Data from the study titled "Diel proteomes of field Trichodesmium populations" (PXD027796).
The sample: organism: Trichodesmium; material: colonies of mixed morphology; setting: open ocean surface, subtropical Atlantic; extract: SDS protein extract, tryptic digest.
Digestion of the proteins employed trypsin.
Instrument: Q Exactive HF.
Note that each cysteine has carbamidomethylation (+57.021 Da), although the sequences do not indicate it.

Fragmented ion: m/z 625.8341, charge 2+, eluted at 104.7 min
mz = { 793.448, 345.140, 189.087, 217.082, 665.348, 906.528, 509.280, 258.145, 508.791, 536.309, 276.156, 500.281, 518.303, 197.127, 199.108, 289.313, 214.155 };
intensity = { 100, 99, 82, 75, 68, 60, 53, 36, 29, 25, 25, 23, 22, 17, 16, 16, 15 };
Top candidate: SEQIKELFEK (80%); SEQIKEIFEK (20%)
Neutral mass: 1249.654 Da
Assignments, assuming the first: 189.087 [a2], 217.082 [b2], 258.145 [y2-H2O], 276.156 [y2], 345.140 [b3], 508.791 [y8-H2O^2+], 509.280 [y8-NH3^2+], 518.303 [y4-H2O], 536.309 [y4], 665.348 [y5], 793.448 [y6], 906.528 [y7]